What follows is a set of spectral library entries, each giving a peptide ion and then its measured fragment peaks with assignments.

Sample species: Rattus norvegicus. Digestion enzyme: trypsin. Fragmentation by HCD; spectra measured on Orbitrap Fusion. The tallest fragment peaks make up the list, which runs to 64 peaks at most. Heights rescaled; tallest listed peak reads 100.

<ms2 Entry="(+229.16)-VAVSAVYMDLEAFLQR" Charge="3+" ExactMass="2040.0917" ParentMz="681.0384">
<mass_to_charge>120.081 133.061 136.076 167.081 175.086 175.119 181.599 186.055 201.123 215.139 219.113 230.170 233.165 242.150 248.181 267.116 276.134 286.151 303.177 317.202 329.239 341.146 343.255 376.276 400.276 410.138 416.262 485.329 499.345 504.335 563.330 568.367 586.377 600.356 603.313 629.418 634.368 639.404 644.358 657.414 701.379 713.441 715.881 738.382 756.483 763.410 766.378 820.453 821.453 826.525 848.446 849.450 865.444 876.494 897.562 919.544 980.472 991.520 997.497 1015.525 1122.562 1165.615 1182.548 1285.627</mass_to_charge>
<h>61 17 87 8 19 29 15 18 10 9 17 53 10 9 16 15 9 13 8 8 20 9 10 34 24 16 13 11 28 10 18 26 44 25 26 15 35 21 8 100 28 48 8 12 90 27 18 8 12 31 16 19 11 25 20 24 36 34 17 10 19 16 9 8</h>
<ann>"imm. F" "" "imm. Y" "" "" "y1+" "" "" "" "" "internal AF" "cleaved tag" "" "internal LQ" "" "" "" "y2-NH3+" "y2+" "" "b1+" "" "" "" "b2+" "internal YMD" "y3+" "" "b3+" "" "y4+" "b4-H2O+" "b4+" "" "" "a5+" "y5+" "b5-H2O+" "" "b5+" "" "" "" "" "b6+" "y6+" "" "" "" "" "" "" "" "y7+" "" "b7+" "" "y8+" "" "" "y9+" "b9+" "" "y10+"</ann>
</ms2>
Confidence: 99%

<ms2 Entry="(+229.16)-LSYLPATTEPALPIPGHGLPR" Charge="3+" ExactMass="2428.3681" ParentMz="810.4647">
<mass_to_charge>120.081 141.102 167.081 169.097 175.119 181.599 183.149 185.092 188.159 195.088 230.170 248.181 252.134 255.145 270.145 272.172 280.104 282.181 290.172 292.141 308.171 315.260 335.171 343.255 349.162 365.239 367.209 376.276 402.248 402.292 412.275 430.287 434.251 442.277 444.236 462.246 520.803 559.299 565.356 575.339 579.336 593.350 608.374 636.359 672.383 678.439 705.432 706.435 714.400 716.385 733.411 743.406 778.445 778.946 803.487 874.525 943.548 957.563 975.572 1056.631 1127.671 1205.662 1224.721 1398.756</mass_to_charge>
<h>8 20 4 23 11 7 15 8 4 4 43 22 14 7 4 6 8 4 6 6 4 7 9 17 11 4 5 9 5 3 4 24 11 10 4 24 4 4 15 10 4 65 3 4 5 17 4 100 6 8 34 6 10 12 4 15 52 5 5 5 4 3 16 6</h>
<ann>"" "internal PA-CO" "" "internal PA" "y1+" "" "" "" "" "internal GH" "cleaved tag" "" "internal PAT-H2O" "y2-NH3+" "internal PAT" "y2+" "" "internal LPA" "y5++" "internal PGH" "internal HGL" "a1+" "" "b1+" "internal PGHG" "" "y7++" "" "" "a2+" "b2-H2O+" "b2+" "" "y4+" "" "internal PGHGL" "" "internal PIPGHG" "a3+" "b3-H2O+" "y5+" "b3+" "" "y6+" "" "a4+" "" "b4+" "" "y7-NH3+" "y7+" "" "" "" "b5+" "b6+" "y9+" "b7-H2O+" "b7+" "y10+" "y11+" "b9+" "y12+" ""</ann>
</ms2>
Confidence: 99%

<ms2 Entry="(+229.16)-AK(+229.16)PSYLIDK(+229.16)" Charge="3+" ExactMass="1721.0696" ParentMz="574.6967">
<mass_to_charge>136.075 173.149 176.159 186.153 188.159 218.150 229.167 230.170 230.177 273.212 301.207 313.244 315.739 318.234 329.736 330.145 348.156 376.276 407.782 421.779 429.303 461.240 473.344 476.352 480.308 488.812 489.313 491.303 500.342 501.339 502.814 503.311 503.348 504.347 545.856 559.853 604.388 616.396 630.471 658.466 673.909 682.914 711.443 717.471 746.961 782.481 782.980 784.484 820.492 880.535 960.573 961.570 967.566 977.619 1005.614 1064.619 1090.703 1118.699 1189.683 1192.693 1405.826 1407.824 1411.844 1413.838</mass_to_charge>
<h>4 4 4 4 7 4 3 100 5 12 19 5 31 10 16 4 8 63 14 22 4 7 3 4 4 5 66 32 8 9 4 41 6 9 23 28 30 7 5 14 17 5 7 16 8 20 23 22 4 7 4 4 6 9 10 31 4 8 4 4 6 7 4 6</h>
<ann>"imm. Y" "" "" "" "" "" "" "cleaved tag" "" "a1+" "b1+" "" "" "" "b2++" "internal PSY-H2O" "internal PSY" "y1+" "" "b4++" "" "internal PSYL" "" "" "" "" "" "y2+" "" "" "" "b5++" "" "" "" "b6++" "y3+" "b7++" "a2+" "b2+" "b8++" "" "y8++" "y4+" "" "" "" "" "" "y5+" "" "" "y6+" "a5+" "b5+" "y7+" "a6+" "b6+" "" "" "" "" "" ""</ann>
</ms2>
Confidence: 99%